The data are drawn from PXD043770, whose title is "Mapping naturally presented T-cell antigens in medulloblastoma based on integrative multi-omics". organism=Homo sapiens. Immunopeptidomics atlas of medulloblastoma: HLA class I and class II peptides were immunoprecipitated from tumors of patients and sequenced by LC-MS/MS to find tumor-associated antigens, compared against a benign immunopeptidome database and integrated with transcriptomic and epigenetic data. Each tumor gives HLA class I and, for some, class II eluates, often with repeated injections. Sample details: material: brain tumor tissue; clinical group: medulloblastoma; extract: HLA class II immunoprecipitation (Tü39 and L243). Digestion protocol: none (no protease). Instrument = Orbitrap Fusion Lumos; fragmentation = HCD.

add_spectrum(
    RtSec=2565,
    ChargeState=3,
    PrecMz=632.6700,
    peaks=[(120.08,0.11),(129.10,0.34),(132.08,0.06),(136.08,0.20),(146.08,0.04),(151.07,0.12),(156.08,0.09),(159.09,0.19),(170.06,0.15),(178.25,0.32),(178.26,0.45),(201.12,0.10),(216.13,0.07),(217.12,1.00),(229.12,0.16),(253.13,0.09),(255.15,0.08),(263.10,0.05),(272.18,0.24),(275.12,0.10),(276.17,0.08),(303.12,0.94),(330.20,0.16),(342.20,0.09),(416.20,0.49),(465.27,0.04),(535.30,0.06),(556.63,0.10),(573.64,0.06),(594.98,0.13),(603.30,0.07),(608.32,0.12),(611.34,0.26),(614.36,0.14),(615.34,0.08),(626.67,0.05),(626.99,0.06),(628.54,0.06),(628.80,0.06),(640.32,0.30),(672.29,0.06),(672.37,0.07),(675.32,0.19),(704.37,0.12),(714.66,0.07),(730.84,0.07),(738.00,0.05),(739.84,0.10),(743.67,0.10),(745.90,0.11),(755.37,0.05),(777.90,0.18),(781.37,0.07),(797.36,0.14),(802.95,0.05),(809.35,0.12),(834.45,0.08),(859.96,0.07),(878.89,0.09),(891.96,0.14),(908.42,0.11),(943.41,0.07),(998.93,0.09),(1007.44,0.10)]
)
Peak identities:
- 156.08: y1
- 253.13: y2
- 640.32: y10++
- 704.37: y11++
- 777.90: y12++
- 834.45: y13++
- 556.63: y13+++
- 891.96: y14++
- 594.98: y14+++
- 229.12: b2
- 342.20: b3
- 608.32: y10-CH4SO++
- 672.37: y11-CH4SO++
- 745.90: y12-CH4SO++
- 859.96: y14-CH4SO++
- 201.12: a2
- 611.34: precursor-CH4SO+++
- 626.67: precursor-H2O+++
- 626.99: precursor-NH3+++
- 120.08: F immonium
Top hit: IDIFKPVRKHFDM(ox)PH, probability 0.99
Mods: oxidation on M13; Molecular formula: C88H134N24O21S; Theoretical neutral mass: 1894.9876 Da; Precursor error: +0.3 ppm; Intensity explained: 25%; Backbone bonds with an ion: 7 of 14; Protein match: Peptidyl-glycine alpha-amidating monooxygenase (PAM, P19021); Position in protein: 769-783; Taxon: Homo sapiens; Order not shown by the fragments: P6-M13